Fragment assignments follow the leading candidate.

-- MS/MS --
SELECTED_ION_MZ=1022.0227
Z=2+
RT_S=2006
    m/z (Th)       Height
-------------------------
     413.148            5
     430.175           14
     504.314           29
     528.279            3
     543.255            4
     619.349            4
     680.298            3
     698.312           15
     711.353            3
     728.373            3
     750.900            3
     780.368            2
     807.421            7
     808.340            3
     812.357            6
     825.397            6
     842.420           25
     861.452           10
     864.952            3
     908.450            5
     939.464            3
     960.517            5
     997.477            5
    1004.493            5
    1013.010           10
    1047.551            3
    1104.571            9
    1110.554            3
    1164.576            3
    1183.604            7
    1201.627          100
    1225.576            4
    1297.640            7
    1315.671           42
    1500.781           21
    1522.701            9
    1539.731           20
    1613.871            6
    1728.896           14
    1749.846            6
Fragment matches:
- y4, 504.314
- y5, 619.349
- y7, 861.452
- y8, 960.517
- y9, 1047.551
- y10, 1104.571
- y11, 1201.627
- y12, 1315.671
- y13, 1500.781
- y13++, 750.900
- y14, 1613.871
- y15, 1728.896
- y15++, 864.952
- b3, 430.175
- b4, 543.255
- b5, 728.373
- b6, 842.420
- b7, 939.464
- b13, 1539.731
- b15, 1749.846
- y11-H2O, 1183.604
- y12-H2O, 1297.640
- b3-NH3, 413.148
- b5-NH3, 711.353
- b6-NH3, 825.397
- b10-H2O, 1164.576
- b13-NH3, 1522.701
- prec-H2O++, 1013.010
- int(DIK[Carbamidomethyl]N), 528.279
Proposed peptide: WQDIK[Carbamidomethyl]NPGSVNQDPIFK
Confidence: very likely
Other contenders: none in contention
Chemical formula: C92H139N25O28; Theoretical neutral mass: 2042.0221 Da; Precursor mass error: +4.3 ppm; Intensity explained: 87%; Cleavages seen: 12 of 16; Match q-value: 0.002; Measured neutral mass: 2042.031 Da

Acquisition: This one is from Arabidopsis thaliana. The sample: strain: Col-0; time: 2.5 weeks growth; medium: soil, 16 hour photoperiod. The protease here was trypsin. Acquisition instrument: Q Exactive.